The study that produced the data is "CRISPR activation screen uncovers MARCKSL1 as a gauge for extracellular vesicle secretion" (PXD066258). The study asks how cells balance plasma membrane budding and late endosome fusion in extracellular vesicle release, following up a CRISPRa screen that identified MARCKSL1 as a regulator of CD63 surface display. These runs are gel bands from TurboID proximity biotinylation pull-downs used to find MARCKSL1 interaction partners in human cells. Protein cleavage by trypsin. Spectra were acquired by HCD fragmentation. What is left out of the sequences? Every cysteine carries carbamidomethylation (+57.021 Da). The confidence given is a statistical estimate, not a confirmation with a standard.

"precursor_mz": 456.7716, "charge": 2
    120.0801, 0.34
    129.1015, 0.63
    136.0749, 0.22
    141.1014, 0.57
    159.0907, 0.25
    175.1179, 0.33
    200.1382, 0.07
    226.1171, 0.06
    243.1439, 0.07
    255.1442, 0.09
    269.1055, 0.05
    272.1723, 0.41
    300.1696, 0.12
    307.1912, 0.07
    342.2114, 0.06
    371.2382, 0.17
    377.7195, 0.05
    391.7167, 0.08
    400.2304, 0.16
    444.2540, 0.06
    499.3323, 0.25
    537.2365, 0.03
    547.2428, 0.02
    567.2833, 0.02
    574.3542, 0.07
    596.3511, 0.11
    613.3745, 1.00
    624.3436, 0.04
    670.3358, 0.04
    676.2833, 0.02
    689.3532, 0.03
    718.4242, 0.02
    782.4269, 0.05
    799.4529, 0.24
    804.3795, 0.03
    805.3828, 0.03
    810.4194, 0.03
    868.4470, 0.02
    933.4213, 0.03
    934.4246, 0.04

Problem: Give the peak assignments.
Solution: 175.1179 (y1+), 272.1723 (y2+), 371.2382 (y3+), 499.3323 (y4+), 613.3745 (y5+), 307.1912 (y5++), 799.4529 (y6+), 400.2304 (y6++), 300.1696 (b2+), 255.1442 (y2-NH3+), 596.3511 (y5-NH3+), 782.4269 (y6-NH3+), 391.7167 (y6-NH3++), 624.3436 (b5-NH3+), 243.1439 (int. NK), 342.2114 (int. NKV), 159.0907 (imm W)

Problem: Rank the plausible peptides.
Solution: LWNKVPR
How sure: very high

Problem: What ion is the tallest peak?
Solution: Identity of m/z 613.3745: y5+ - the last 5 residues (NKVPR), charge 1+.

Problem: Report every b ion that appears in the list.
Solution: b2.

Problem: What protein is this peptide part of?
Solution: Pre-mRNA-splicing factor ATP-dependent RNA helicase DHX16 (DHX16, O60231), residues 66 to 72.

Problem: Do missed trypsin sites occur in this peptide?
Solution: Missed cleavage count: 1; located after K4.